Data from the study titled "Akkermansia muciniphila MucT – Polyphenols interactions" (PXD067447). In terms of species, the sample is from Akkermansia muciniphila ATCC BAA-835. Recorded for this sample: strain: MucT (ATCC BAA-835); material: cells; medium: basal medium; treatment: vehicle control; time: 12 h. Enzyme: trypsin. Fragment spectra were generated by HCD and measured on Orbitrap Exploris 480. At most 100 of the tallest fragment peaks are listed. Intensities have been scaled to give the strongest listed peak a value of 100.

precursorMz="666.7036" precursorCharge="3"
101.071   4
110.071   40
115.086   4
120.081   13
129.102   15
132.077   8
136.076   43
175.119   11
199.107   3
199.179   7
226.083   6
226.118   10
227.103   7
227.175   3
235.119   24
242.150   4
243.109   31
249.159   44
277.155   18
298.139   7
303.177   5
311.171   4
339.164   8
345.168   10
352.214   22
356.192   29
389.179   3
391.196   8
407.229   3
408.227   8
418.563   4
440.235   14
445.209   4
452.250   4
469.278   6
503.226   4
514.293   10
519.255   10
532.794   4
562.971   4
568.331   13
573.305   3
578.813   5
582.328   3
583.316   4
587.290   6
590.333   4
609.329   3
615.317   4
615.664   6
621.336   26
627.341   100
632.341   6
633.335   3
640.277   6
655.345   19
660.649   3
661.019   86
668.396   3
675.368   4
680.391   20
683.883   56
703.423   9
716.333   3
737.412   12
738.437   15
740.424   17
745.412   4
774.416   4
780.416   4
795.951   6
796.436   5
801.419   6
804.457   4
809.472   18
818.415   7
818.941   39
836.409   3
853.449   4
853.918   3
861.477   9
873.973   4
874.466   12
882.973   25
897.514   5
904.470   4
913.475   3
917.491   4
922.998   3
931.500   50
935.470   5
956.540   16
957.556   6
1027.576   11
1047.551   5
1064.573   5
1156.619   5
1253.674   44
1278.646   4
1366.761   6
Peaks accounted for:
* 101.071 = immonium Q
* 110.071 = immonium H
* 120.081 = immonium F
* 136.076 = immonium Y
* 175.119 = y1
* 199.107 = internal-PE-CO
* 199.179 = internal-IL-CO
* 227.103 = internal-PE
* 227.175 = internal-IL
* 242.150 = internal-QI
* 243.109 = internal-NQ
* 249.159 = a2
* 277.155 = b2
* 298.139 = internal-PEA
* 303.177 = y3
* 356.192 = internal-LNQ
* 391.196 = b3
* 440.235 = y4
* 445.209 = internal-PEAF
* 469.278 = internal-LNQI
* 514.293 = y10++
* 519.255 = b4
* 568.331 = y5
* 578.813 = y11++
* 615.317 = b5-NH3
* 627.341 = y12++
* 632.341 = b5
* 675.368 = y13-NH3++
* 683.883 = y13++
* 738.437 = y7
* 740.424 = y14++
* 804.457 = y15++
* 809.472 = y8
* 861.477 = y16++
* 956.540 = y9
* 1027.576 = y10
* 1156.619 = y11
* 1253.674 = y12
* 1366.761 = y13
What it could be:
- YLNQILPEAFAAVKHGAR (0.99)
Mods: none; Monoisotopic mass: 1997.0847 Da; Precursor mass error: +2.1 ppm; Intensity explained: 53%; Bond coverage: 14 of 17; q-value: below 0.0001; Species: Akkermansia muciniphila; Observed mass: 1997.089 Da; Order taken from the database: Y1-L2, A12-V13, G16-A17